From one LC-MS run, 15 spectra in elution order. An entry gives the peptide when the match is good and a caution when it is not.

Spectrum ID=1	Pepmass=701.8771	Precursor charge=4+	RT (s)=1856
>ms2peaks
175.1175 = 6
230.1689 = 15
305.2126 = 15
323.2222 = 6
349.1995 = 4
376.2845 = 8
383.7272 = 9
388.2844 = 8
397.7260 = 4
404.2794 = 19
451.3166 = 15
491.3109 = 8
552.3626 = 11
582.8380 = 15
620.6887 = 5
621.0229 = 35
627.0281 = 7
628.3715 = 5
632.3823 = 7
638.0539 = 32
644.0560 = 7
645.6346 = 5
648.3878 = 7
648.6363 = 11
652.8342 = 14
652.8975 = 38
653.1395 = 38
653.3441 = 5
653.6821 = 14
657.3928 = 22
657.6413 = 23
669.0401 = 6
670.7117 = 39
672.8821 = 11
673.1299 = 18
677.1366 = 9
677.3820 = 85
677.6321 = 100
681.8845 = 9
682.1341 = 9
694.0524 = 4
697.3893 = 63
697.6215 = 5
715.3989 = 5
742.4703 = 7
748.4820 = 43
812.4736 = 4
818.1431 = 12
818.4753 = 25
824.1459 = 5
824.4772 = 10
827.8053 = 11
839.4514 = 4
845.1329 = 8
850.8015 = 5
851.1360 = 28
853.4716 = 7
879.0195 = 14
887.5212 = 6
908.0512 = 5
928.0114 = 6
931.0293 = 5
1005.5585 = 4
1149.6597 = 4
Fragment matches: 677.6321 p-H3PO4++++ isotope, 677.3820 p-H3PO4++++, 697.3893 b4-H3PO4, 748.4820 y4, 670.7117 y12+++, 404.2794 b1, 451.3166 y1, 305.2126 intact tag, 552.3626 y2, 491.3109 b2, 376.2845 a1, 697.6215 p-NH3++++, 908.0512 y11-H3PO4++, 628.3715 b3, 1005.5585 y12++, 349.1995 b4-H3PO4++, 397.7260 b5-H3PO4++
Ranked matches:
  [TMTpro]-VSHS[Phospho]PPPK[TMTpro]QRSS[Phospho]PVTK[TMTpro] (prob. 75%)
  [TMTpro]-VSHS[Phospho]PPPK[TMTpro]QRS[Phospho]SPVTK[TMTpro] (prob. 20%)

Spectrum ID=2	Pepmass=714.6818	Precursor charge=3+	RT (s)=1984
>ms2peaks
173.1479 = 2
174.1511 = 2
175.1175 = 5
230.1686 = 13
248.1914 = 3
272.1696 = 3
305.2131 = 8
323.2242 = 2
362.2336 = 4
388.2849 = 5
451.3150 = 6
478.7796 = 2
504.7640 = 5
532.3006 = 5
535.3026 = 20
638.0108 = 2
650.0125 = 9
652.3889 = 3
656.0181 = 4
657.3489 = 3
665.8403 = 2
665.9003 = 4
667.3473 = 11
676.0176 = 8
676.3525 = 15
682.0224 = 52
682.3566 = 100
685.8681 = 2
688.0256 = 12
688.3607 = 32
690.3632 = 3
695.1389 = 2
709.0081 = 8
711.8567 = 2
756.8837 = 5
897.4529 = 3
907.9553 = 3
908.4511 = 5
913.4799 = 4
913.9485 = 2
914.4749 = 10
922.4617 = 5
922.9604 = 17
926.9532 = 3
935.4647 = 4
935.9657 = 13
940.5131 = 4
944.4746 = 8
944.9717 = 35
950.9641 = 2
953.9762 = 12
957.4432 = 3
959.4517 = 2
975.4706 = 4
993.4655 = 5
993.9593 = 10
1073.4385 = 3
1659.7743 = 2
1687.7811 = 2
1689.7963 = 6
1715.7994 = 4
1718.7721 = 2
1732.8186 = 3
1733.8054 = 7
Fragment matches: 682.3566 p-H3PO4+++ isotope, 682.0224 p-H3PO4+++, 535.3026 y6++, 305.2131 intact tag, 709.0081 p-NH3+++, 451.3150 y1, 756.8837 y10++, 532.3006 b3-H3PO4, 362.2336 b1, 975.4706 b7-H3PO4, 1073.4385 b7, 652.3889 y3
Ranked matches:
  [TMTpro]-GTS[Phospho]AEQDNRFSNK[TMTpro] (prob. 75%)
  [TMTpro]-GT[Phospho]SAEQDNRFSNK[TMTpro] (prob. 15%)

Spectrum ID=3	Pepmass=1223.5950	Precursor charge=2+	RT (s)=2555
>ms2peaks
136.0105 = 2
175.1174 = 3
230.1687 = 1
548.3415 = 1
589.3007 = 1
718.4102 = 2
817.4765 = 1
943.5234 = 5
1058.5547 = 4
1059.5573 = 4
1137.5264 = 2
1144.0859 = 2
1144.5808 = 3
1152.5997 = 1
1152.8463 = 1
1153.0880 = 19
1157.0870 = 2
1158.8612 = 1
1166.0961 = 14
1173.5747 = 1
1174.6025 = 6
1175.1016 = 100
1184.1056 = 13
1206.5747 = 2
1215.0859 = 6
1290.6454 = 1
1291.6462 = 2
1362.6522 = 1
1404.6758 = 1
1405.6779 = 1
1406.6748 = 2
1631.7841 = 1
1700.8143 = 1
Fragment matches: 1174.6025 p-H3PO4++, 943.5234 y9, 1059.5573 y10 isotope, 1058.5547 y10, 175.1174 y1, 718.4102 b4-H3PO4, 1406.6748 b10-H3PO4 isotope, 1291.6462 b9-H3PO4 isotope, 1405.6779 b10-H3PO4, 1173.5747 y11, 1290.6454 b9-H3PO4, 548.3415 b2, 817.4765 b5-H3PO4, 589.3007 y6
Ranked matches:
  [TMTpro]-SRTS[Phospho]VQTEDDQLIAGQSAR (prob. 65%)
  [TMTpro]-SRT[Phospho]SVQTEDDQLIAGQSAR (prob. 25%)
  [TMTpro]-S[Phospho]RTSVQTEDDQLIAGQSAR (prob. 5%)

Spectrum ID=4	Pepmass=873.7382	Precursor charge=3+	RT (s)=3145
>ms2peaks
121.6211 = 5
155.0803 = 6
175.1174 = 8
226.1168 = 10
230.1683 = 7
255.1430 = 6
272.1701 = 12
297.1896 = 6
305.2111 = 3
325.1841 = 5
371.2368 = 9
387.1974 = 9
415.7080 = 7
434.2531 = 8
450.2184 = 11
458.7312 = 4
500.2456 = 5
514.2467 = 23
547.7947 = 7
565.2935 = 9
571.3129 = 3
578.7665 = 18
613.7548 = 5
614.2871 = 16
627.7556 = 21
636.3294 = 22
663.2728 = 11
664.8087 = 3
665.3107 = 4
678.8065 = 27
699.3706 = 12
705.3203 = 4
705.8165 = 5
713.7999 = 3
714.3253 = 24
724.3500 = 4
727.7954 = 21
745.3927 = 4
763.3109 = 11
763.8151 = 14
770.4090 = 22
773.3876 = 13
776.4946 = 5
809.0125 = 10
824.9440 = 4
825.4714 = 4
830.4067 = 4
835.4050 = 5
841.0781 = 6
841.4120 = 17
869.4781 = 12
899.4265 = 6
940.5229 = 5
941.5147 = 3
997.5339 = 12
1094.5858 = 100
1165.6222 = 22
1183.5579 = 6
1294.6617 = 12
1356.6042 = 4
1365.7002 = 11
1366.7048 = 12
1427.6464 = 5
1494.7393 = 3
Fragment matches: 1094.5858 y12, 678.8065 b10-H3PO4++, 714.3253 b11-H3PO4++, 514.2467 b7-H3PO4++, 770.4090 y8, 1165.6222 y13, 636.3294 b3, 627.7556 b8++, 727.7954 b10++, 578.7665 b8-H3PO4++, 841.4120 p-H3PO4+++ isotope, 614.2871 b9-H3PO4++, 763.8151 b11++ isotope, 773.3876 b4, 997.5339 y11, 1294.6617 y14, 272.1701 y2, 1366.7048 y15 isotope, 869.4781 y9, 699.3706 y7, 450.2184 b6-H3PO4++, 1365.7002 y15, 763.3109 b11++, 663.2728 b9++, 226.1168 internal-APG, 387.1974 b4++, 565.2935 b2, 371.2368 y3, 434.2531 b1, 175.1174 y1, 415.7080 b5++, 547.7947 y12++, 155.0803 internal-PG, 255.1430 y2-NH3, 841.0781 p-H3PO4+++, 899.4265 b6-H3PO4, 1427.6464 b11-H3PO4, 325.1841 internal-PGAV, 745.3927 a4, 830.4067 b5, 1356.6042 b10-H3PO4, 305.2111 intact tag, 1494.7393 y16, 571.3129 y5
Ranked matches:
  [TMTpro]-EMAHGS[Phospho]QEAEAPGAVAGAAEVPR (prob. 99%)

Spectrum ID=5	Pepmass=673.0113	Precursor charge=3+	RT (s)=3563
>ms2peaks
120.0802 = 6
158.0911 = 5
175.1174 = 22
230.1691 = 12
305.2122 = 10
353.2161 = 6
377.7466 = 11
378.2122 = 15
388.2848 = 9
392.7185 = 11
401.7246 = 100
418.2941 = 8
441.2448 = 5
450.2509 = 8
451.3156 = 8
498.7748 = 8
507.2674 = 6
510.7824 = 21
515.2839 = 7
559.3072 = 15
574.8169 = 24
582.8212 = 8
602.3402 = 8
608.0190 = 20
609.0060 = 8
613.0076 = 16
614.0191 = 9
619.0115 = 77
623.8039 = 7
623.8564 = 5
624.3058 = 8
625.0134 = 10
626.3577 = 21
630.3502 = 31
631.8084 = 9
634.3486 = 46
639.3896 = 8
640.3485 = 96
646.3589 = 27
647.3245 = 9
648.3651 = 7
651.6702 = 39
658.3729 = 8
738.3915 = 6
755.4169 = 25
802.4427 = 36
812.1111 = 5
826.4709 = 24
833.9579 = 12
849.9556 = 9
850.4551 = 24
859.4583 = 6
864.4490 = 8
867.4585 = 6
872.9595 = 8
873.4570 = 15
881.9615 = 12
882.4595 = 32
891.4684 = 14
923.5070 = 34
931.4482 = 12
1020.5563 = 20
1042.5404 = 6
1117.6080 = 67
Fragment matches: 401.7246 b5-H3PO4++, 640.3485 p-H3PO4+++, 1117.6080 y10, 802.4427 b5-H3PO4, 923.5070 y8, 755.4169 y6, 175.1174 y1, 510.7824 y9++, 1020.5563 y9, 559.3072 y10++, 378.2122 y6++, 305.2122 intact tag, 631.8084 b9++, 450.2509 b6-H3PO4++, 582.8212 b9-H3PO4++, 498.7748 b7-H3PO4++, 738.3915 y6-NH3, 158.0911 y1-NH3
Ranked matches:
  [TMTpro]-RGQSS[Phospho]PPPAPPIC[Carbamidomethyl]LR (prob. 90%)
  [TMTpro]-RGQS[Phospho]SPPPAPPIC[Carbamidomethyl]LR (prob. 5%)

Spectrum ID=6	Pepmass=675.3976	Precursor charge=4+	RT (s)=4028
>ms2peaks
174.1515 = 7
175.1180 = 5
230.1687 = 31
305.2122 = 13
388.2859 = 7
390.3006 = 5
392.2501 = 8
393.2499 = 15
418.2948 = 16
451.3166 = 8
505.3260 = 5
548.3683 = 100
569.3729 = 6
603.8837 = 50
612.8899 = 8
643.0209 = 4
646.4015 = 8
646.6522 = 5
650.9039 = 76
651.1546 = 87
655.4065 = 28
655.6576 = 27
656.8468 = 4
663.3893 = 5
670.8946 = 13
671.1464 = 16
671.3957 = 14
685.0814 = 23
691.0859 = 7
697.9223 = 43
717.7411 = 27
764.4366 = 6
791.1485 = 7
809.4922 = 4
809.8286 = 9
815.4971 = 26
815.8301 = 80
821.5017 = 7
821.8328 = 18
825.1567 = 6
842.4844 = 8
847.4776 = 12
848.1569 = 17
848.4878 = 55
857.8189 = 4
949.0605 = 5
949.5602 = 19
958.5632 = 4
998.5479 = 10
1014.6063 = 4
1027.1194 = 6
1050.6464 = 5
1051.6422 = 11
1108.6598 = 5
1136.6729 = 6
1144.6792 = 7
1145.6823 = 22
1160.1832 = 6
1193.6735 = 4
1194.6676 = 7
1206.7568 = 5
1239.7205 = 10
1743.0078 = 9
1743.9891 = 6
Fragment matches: 548.3683 y2, 651.1546 p-H3PO4++++ isotope, 650.9039 p-H3PO4++++, 603.8837 b6-H3PO4++, 697.9223 y7++, 717.7411 b11+++, 671.1464 p-NH3++++, 418.2948 b1, 671.3957 p-NH3++++ isotope, 670.8946 p-H2O++++, 305.2122 intact tag, 847.4776 internal-PTK[TMTpro]TD, 451.3166 y1, 764.4366 y4, 1027.1194 b11-H3PO4++, 569.3729 b5++, 390.3006 a1, 663.3893 y3, 1206.7568 b6-H3PO4, 505.3260 b2
Ranked matches:
  [TMTpro]-ISLSK[TMTpro]S[Phospho]PTK[TMTpro]TDPK[TMTpro] (prob. 98%)

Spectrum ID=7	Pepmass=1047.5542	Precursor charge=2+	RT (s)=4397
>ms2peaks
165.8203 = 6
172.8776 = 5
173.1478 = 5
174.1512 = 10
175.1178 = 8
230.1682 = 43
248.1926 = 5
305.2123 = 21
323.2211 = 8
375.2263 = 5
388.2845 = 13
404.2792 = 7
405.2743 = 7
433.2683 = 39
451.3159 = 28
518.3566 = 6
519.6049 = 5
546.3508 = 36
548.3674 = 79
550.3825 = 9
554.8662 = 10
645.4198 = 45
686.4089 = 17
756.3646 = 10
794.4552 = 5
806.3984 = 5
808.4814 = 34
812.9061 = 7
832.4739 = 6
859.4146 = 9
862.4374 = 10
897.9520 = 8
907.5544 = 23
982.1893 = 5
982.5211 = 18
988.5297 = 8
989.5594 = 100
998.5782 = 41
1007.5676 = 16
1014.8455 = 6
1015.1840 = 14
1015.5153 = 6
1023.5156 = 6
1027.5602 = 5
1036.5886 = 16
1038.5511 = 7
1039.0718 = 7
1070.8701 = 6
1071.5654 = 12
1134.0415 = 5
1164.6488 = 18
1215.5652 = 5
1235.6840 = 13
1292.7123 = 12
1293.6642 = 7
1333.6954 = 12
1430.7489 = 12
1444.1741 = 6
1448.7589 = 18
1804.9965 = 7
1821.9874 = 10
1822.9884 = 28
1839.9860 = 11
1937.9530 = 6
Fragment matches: 548.3674 y2, 645.4198 b3, 433.2683 b1, 546.3508 b2, 808.4814 b4, 451.3159 y1, 907.5544 b5, 305.2123 intact tag, 1448.7589 b11-H3PO4, 1164.6488 b7, 1036.5886 b6, 1235.6840 b8, 1292.7123 b9, 859.4146 y5, 405.2743 a1, 1038.5511 p-H2O++, 518.3566 a2, 832.4739 y6-H3PO4
Ranked matches:
  [TMTpro]-QLVYVEQAGSS[Phospho]PK[TMTpro] (prob. 90%)
  [TMTpro]-QLVYVEQAGS[Phospho]SPK[TMTpro] (prob. 5%)

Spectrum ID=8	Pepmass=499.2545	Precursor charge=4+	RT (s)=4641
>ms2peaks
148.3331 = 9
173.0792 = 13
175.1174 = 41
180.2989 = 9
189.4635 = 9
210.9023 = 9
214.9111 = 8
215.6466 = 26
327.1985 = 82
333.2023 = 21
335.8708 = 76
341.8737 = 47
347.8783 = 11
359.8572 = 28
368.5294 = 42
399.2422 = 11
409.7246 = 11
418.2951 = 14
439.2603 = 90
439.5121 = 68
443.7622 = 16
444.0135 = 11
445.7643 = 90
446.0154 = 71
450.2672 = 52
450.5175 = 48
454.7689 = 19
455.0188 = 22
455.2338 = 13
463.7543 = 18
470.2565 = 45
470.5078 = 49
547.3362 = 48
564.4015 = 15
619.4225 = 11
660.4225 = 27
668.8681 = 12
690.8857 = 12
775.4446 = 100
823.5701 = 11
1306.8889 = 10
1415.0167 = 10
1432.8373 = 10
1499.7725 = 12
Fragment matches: 775.4446 b4, 547.3362 b2, 175.1174 y1, 660.4225 b3, 215.6466 y3++, 418.2951 b1
Ranked matches:
  [TMTpro]-LELDVRS[Phospho]VTS[Phospho]VRR (prob. 60%)
  [TMTpro]-LELDVRSVT[Phospho]S[Phospho]VRR (prob. 25%)
  [TMTpro]-LELDVRS[Phospho]VT[Phospho]SVRR (prob. 10%)

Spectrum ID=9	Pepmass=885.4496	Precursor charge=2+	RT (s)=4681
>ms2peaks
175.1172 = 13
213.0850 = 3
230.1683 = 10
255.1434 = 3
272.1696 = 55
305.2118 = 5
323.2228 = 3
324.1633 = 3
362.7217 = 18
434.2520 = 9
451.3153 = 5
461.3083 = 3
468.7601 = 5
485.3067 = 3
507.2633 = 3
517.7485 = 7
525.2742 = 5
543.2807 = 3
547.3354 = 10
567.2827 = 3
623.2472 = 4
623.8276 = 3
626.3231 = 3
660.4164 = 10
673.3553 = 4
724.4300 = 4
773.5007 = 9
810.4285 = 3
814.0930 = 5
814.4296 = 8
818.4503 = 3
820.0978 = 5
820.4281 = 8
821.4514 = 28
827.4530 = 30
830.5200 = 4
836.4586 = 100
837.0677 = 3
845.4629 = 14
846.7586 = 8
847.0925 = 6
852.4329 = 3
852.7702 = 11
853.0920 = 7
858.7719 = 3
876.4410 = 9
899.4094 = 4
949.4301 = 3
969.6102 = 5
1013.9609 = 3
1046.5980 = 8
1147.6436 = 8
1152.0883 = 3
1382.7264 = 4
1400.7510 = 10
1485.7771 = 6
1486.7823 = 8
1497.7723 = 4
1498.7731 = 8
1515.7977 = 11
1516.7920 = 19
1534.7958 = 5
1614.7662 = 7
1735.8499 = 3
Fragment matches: 836.4586 p-H3PO4++, 272.1696 y2, 175.1172 y1, 547.3354 b2, 660.4164 b3, 1400.7510 b11-H3PO4, 876.4410 p-H2O++, 434.2520 b1, 773.5007 b4, 1147.6436 b8, 1046.5980 b7, 525.2742 y5-H3PO4, 305.2118 intact tag, 899.4094 y9-H3PO4, 623.2472 y5, 830.5200 b5, 255.1434 y2-NH3, 626.3231 y6-H3PO4
Ranked matches:
  [TMTpro]-ELILGSETPSS[Phospho]PR (prob. 95%)

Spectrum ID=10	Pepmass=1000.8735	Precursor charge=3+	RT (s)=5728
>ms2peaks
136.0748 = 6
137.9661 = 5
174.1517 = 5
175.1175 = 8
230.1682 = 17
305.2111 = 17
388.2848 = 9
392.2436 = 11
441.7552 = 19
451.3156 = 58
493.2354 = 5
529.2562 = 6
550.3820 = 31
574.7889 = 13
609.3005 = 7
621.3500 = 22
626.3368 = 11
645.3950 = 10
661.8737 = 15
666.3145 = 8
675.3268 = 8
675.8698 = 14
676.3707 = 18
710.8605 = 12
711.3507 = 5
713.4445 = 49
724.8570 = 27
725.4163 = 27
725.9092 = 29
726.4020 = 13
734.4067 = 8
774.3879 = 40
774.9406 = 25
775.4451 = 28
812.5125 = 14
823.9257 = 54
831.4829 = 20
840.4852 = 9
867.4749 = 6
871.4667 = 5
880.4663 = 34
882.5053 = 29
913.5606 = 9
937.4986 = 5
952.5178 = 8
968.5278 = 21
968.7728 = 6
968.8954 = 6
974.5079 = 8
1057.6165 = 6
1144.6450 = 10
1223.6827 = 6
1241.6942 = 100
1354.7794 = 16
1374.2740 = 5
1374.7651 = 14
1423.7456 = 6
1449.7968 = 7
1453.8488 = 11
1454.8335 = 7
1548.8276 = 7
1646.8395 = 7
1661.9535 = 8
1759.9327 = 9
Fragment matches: 1241.6942 y9, 451.3156 y1, 823.9257 b13++, 713.4445 y3, 774.3879 b12++, 880.4663 b14++, 550.3820 y2, 882.5053 b6-H3PO4, 775.4451 b13-H3PO4++ isotope, 725.4163 b4-NH3, 724.8570 b11++, 774.9406 b13-H3PO4++, 621.3500 y9++, 831.4829 b14-H3PO4++, 441.7552 b6-H3PO4++, 676.3707 b11-H3PO4++ isotope, 305.2111 intact tag, 1354.7794 y10, 812.5125 y4, 675.8698 b11-H3PO4++, 574.7889 b8++, 1453.8488 y11, 392.2436 b1, 626.3368 b10-H3PO4++, 645.3950 b3, 1144.6450 y8, 1759.9327 b14, 913.5606 y5, 666.3145 b10-H2O++, 1661.9535 b14-H3PO4, 675.3268 b10++, 1449.7968 b12-H3PO4, 1646.8395 b13, 609.3005 b9-H2O++, 1057.6165 y7, 1223.6827 y9-H2O, 136.0748 Imm-Y, 529.2562 internal-PSGSTV, 871.4667 b14-H2O++
Ranked matches:
  [TMTpro]-SPRPAS[Phospho]PASNVVVLPSGSTVYVK[TMTpro] (prob. 99%)

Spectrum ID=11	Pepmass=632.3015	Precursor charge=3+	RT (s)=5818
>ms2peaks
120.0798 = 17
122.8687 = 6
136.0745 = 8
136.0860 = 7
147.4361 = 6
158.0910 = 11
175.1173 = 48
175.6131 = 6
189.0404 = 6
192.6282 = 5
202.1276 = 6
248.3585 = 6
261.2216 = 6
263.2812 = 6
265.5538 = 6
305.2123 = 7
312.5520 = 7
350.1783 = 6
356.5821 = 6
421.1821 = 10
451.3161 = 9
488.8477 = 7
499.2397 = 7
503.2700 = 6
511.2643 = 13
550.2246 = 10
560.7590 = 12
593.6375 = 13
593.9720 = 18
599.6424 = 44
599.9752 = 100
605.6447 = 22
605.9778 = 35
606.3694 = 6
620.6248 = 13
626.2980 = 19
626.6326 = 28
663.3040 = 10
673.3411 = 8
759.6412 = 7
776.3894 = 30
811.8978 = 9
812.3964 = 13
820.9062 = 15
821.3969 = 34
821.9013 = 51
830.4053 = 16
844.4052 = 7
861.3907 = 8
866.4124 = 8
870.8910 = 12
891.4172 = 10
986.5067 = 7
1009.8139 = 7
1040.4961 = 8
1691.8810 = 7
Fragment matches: 175.1173 y1, 599.6424 p-H3PO4+++, 776.3894 y6, 626.6326 p-H2O+++ isotope, 626.2980 p-H2O+++, 120.0798 Imm-F, 812.3964 b12-H3PO4++ isotope, 511.2643 b7-H3PO4++, 158.0910 y1-NH3, 421.1821 y3, 891.4172 y7, 550.2246 y4, 663.3040 y5, 811.8978 b12-H3PO4++, 673.3411 b9++, 305.2123 intact tag, 350.1783 b3++
Ranked matches:
  [TMTpro]-ARS[Phospho]GTFDLLEMDR (prob. 80%)
  [TMTpro]-ARSGT[Phospho]FDLLEMDR (prob. 20%)

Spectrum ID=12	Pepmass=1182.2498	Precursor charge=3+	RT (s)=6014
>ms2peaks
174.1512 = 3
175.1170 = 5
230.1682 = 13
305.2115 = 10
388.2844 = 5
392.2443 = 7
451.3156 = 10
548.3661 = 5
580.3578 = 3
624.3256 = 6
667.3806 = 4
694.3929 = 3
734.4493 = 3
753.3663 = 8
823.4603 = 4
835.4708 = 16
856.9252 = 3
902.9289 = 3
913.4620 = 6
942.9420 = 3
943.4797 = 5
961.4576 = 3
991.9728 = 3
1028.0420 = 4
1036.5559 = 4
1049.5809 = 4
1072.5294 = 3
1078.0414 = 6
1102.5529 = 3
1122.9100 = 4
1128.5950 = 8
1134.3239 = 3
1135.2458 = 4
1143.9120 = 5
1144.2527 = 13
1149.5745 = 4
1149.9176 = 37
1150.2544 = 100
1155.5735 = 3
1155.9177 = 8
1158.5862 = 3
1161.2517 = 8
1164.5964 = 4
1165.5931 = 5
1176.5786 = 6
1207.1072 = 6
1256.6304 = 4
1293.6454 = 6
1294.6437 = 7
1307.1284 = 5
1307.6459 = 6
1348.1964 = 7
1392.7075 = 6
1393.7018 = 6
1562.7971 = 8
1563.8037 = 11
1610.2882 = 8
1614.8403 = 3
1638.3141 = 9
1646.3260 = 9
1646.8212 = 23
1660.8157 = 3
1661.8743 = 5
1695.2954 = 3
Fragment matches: 835.4708 y8, 1563.8037 y15 isotope, 305.2115 intact tag, 753.3663 b4-H3PO4, 1562.7971 y15, 392.2443 b1, 1294.6437 y12 isotope, 1293.6454 y12, 624.3256 b3-H3PO4, 1393.7018 y13 isotope, 1176.5786 p-NH3+++, 1392.7075 y13, 1165.5931 y11 isotope, 1661.8743 y16, 175.1170 y1, 667.3806 y6, 1164.5964 y11, 1149.5745 p-H3PO4+++, 1028.0420 b13-H3PO4++, 991.9728 b11++
Ranked matches:
  [TMTpro]-SYS[Phospho]EPEK[TMTpro]MNEVGIVEEAEPAPLGPQR (prob. 85%)

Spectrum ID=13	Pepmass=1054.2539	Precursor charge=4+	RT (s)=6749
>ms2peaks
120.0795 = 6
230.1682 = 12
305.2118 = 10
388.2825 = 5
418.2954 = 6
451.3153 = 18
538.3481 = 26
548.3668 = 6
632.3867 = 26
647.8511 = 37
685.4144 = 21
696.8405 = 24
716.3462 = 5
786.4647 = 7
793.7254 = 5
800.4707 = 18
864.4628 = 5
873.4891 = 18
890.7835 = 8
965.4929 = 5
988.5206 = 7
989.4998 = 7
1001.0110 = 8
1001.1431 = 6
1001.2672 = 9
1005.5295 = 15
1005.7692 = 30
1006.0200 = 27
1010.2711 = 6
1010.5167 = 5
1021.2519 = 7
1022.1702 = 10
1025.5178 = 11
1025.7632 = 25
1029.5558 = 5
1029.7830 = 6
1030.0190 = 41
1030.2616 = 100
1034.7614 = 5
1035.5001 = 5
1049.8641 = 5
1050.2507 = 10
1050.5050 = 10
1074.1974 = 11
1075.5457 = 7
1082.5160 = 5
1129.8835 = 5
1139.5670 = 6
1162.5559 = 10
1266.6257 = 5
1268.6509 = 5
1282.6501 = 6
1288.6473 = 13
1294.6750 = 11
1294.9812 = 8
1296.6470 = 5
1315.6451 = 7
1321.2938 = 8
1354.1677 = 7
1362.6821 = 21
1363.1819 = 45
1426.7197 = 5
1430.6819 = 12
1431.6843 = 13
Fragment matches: 1363.1819 y22++ isotope, 632.3867 b3, 538.3481 y2, 696.8405 b10-H3PO4++, 685.4144 y3, 1362.6821 y22++, 800.4707 b5-H3PO4, 873.4891 y5, 451.3153 y1, 1431.6843 y10 isotope, 1430.6819 y10, 305.2118 intact tag, 988.5206 y6, 1354.1677 y22-NH3++, 786.4647 y4, 1075.5457 y7, 120.0795 Imm-F, 418.2954 b1, 1035.5001 y25+++, 1266.6257 b8
Ranked matches:
  [TMTpro]-LVDVS[Phospho]PDRGS[Phospho]PPSRVPQALNFSPEESDSTFSK[TMTpro] (prob. 90%)

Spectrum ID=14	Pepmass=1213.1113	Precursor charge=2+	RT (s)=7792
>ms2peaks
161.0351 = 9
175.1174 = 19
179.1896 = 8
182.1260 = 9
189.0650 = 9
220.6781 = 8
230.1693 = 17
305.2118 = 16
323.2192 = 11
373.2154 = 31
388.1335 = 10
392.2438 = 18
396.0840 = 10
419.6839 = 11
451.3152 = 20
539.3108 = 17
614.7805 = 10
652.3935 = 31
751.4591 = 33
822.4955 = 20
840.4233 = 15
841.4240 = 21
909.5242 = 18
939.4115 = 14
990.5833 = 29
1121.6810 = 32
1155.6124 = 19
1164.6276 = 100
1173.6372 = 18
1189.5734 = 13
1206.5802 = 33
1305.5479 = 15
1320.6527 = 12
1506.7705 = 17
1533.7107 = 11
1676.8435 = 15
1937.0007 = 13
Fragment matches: 751.4591 b4, 1206.5802 y12-H3PO4, 1121.6810 b8, 652.3935 b3, 373.2154 y3, 990.5833 b7-H2O, 822.4955 b5, 175.1174 y1, 392.2438 b1, 909.5242 b6, 539.3108 b2, 305.2118 intact tag, 840.4233 y8-H3PO4
Ranked matches:
  [TMTpro]-SFLVASVLPGPDGNINS[Phospho]PTR (prob. 98%)

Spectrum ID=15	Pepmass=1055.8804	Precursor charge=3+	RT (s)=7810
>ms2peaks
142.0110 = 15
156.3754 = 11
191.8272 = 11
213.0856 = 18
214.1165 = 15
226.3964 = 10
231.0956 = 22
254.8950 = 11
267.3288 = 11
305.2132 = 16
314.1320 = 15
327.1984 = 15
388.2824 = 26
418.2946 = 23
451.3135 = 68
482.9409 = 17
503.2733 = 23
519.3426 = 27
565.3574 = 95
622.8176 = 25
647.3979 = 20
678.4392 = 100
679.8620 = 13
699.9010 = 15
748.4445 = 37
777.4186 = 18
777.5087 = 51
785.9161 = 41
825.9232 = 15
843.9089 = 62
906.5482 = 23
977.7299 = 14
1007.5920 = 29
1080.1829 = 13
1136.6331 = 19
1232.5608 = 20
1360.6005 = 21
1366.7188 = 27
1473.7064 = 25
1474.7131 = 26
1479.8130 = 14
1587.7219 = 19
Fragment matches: 678.4392 y3, 565.3574 y2, 451.3135 y1, 777.5087 y4, 748.4445 b4, 1007.5920 y6, 519.3426 b2, 1366.7188 y9, 1474.7131 b10 isotope, 1473.7064 b10, 418.2946 b1, 906.5482 y5, 231.0956 internal-TE, 1360.6005 b9, 1232.5608 b8, 647.3979 b3, 1136.6331 y7, 213.0856 internal-TE-H2O, 305.2132 intact tag, 327.1984 internal-LNV, 214.1165 internal-NV, 1479.8130 y10
Ranked matches:
  [TMTpro]-LTQTSS[Phospho]TEQLNVLETETEVLNK[TMTpro] (prob. 55%)
  [TMTpro]-LTQTS[Phospho]STEQLNVLETETEVLNK[TMTpro] (prob. 35%)
  [TMTpro]-LTQTSST[Phospho]EQLNVLETETEVLNK[TMTpro] (prob. 10%)

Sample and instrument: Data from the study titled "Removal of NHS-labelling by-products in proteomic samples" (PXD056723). The study covers Homo sapiens and Bos taurus. Tryptic digests labelled with TMTpro, quenched/treated with Tris, hydroxylamine or methylamine (or methanol, ammonium hydroxide for protein mix, 3 h); channels pooled and phosphopeptides enriched with magnetic Zr IMAC beads; LC-MS/MS on Orbitrap Ascend. Recorded for this sample: strain: Expi293; material: cell line tryptic peptides; treatment: pooled quench conditions; extract: phosphopeptide enriched (Zr IMAC); pooled channels: Tris, hydroxylamine, methylamine quench. Protease: trypsin. Spectra were acquired by HCD fragmentation; the instrument was Orbitrap Ascend.